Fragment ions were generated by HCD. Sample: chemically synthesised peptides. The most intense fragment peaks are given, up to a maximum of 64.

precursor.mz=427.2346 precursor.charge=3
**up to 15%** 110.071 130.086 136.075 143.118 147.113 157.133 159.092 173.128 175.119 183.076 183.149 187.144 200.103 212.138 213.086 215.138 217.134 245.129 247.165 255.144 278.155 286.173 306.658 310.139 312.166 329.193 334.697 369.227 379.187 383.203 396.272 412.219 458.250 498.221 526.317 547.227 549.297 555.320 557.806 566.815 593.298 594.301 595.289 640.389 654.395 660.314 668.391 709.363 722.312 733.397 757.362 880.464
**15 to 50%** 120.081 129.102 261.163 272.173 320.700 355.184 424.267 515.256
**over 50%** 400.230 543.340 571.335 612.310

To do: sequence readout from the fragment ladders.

The precursor appears at m/z 427.2346 with charge 3+; its neutral mass is 1278.682 Da.

y ions in order from the C-terminus, measured from water plus a proton (19.018):
y1 175.119: +156.101 = R
y2 272.173: +97.054 = P
y3 329.193: +57.020 = G
y4 400.230: +71.037 = A
y5 515.256: +115.026 = D
y6 612.310: +97.054 = P
y7 709.363: +97.053 = P
MH+ minus the last y ion: 570.33 = an unassigned stretch

b series, read from the N-terminus, beginning at a proton (1.007):
b2 245.129: +244.122 = perhaps F + P, or L/I + M (order unknown)
b4 458.250: +213.121 = perhaps G + R, or N + V (order unknown)
b5 571.335: +113.085 = L/I
b6 668.391: +97.056 = P
b8 880.464: +212.073 = perhaps D + P (order unknown)

Putting the steps together: [gap 244.122][gap 213.121]LPPDAGPR. This is not a full sequence. L stands for leucine or isoleucine, which have the same mass.

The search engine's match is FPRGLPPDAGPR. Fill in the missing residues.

- FP: calculated 244.121, observed 244.122
- RG: calculated 213.123, observed 213.121
The whole peptide comes to 1278.683 Da, against 1278.682 measured.

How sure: very strong
Identified fragments: 120.081: imm(F) | 175.119: y1 | 213.086: internal PD | 217.134: a2 | 245.129: b2 | 255.144: y2-NH3 | 272.173: y2 | 286.173: b5++ | 306.658: y6++ | 310.139: internal PPD | 312.166: y3-NH3 | 329.193: y3 | 334.697: b6++ | 355.184: y7++ | 383.203: y4-NH3 | 400.230: y4 | 424.267: internal PRGL | 458.250: b4 | 515.256: y5 | 543.340: a5 | 557.806: y11-H2O++ | 566.815: y11++ | 571.335: b5 | 594.301: y6-H2O | 595.289: y6-NH3 | 612.310: y6 | 640.389: a6 | 668.391: b6 | 709.363: y7 | 880.464: b8